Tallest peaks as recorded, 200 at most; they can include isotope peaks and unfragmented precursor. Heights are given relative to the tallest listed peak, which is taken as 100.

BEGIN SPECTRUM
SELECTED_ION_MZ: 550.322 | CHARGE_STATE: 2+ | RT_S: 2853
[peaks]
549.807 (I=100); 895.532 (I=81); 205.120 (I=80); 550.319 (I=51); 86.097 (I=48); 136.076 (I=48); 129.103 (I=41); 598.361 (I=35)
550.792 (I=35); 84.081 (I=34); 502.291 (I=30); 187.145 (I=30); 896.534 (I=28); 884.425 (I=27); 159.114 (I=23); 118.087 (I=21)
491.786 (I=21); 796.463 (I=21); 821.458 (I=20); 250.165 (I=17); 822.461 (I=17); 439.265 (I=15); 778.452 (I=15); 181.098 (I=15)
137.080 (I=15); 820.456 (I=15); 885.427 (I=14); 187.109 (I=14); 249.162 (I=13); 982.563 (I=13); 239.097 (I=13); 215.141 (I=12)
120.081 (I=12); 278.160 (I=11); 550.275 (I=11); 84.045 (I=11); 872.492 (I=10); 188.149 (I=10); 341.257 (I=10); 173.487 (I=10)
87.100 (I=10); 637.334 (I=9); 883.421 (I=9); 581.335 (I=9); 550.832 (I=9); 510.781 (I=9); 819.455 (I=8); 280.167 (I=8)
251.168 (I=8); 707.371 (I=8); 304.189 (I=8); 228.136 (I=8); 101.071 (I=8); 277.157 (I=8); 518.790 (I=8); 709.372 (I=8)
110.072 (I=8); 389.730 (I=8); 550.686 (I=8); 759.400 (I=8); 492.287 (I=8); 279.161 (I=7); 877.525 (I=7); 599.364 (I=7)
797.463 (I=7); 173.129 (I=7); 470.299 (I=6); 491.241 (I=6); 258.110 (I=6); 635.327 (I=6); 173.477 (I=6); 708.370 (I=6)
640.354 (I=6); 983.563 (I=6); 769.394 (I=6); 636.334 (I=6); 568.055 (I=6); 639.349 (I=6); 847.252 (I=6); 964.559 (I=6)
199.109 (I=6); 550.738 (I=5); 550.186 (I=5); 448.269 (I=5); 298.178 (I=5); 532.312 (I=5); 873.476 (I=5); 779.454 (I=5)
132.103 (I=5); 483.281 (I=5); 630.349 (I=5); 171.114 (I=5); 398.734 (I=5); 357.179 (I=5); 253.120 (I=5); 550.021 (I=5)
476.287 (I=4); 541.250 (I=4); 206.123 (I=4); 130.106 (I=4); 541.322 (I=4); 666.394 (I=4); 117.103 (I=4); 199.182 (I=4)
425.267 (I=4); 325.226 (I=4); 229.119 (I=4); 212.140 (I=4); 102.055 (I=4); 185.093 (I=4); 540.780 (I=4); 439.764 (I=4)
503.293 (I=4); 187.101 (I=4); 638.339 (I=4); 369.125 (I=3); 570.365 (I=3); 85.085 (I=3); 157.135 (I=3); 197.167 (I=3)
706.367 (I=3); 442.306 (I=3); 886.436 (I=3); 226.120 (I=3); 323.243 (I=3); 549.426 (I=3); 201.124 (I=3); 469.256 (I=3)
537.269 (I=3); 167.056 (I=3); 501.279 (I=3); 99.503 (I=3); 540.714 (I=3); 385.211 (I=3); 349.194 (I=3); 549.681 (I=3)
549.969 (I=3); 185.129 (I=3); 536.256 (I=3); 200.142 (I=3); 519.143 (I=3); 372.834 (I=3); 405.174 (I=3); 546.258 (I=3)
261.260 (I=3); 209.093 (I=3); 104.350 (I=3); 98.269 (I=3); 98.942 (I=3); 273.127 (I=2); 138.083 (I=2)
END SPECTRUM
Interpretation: KIVEQPTVSV
Assignment confidence: very high
Modified residues: none | Molecular formula: C49H86N12O16 | Calculated mass: 1098.6285 Da | Intensity explained: 44% | Source protein: DNA polymerase delta subunit 3 (POLD3, Q15054) | Taxon: Homo sapiens
Peak assignments: Imm-E-H2O 84.045; Imm-K-NH3 84.081; Imm-K-NH3 13C 85.085; Imm-L/I 86.097; Imm-L/I 13C 87.100; Imm-Q 101.071; Imm-E 102.055; y1+ 118.087; internal PT-CO 171.114; internal TV-CO 173.129; internal PT-H2O 181.098; y2-H2O+ 187.109; internal PT 199.109; internal TV 201.124; y2+ 205.120; y2+ 13C 206.123; internal QP 226.120; internal VE 229.119; internal EQ 258.110; internal PTV-H2O 280.167; internal PTV 298.178; y3+ 304.189; b3-H2O+ 323.243; b3+ 341.257; internal VEQ 357.179; internal PTVS 385.211; b7-H2O++ 389.730; b7++ 398.734; b8-H2O++ 439.265; b8-H2O++ 13C 439.764; a4+ 442.306; b8++ 448.269; b4+ 470.299; b9++ 491.786; b9++ 13C 492.287; y5+ 502.291; y5+ 13C 503.293; precursor-H2O++ 541.322; a5+ 570.365; b5-NH3+ 581.335; b5+ 598.361; b5+ 13C 599.364; y6+ 630.349; y7+ 759.400; b7-H2O+ 778.452; b7-H2O+ 13C 779.454; b7+ 796.463; b7+ 13C 797.463; b8-H2O+ 877.525; b8+ 895.532; b8+ 13C 896.534; b9-H2O+ 964.559; b9+ 982.563; b9+ 13C 983.563

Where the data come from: Sample source (organism): Homo sapiens. Keep in mind that nobody digested this sample with a protease before measuring it. Run on Orbitrap Fusion, fragmented with HCD.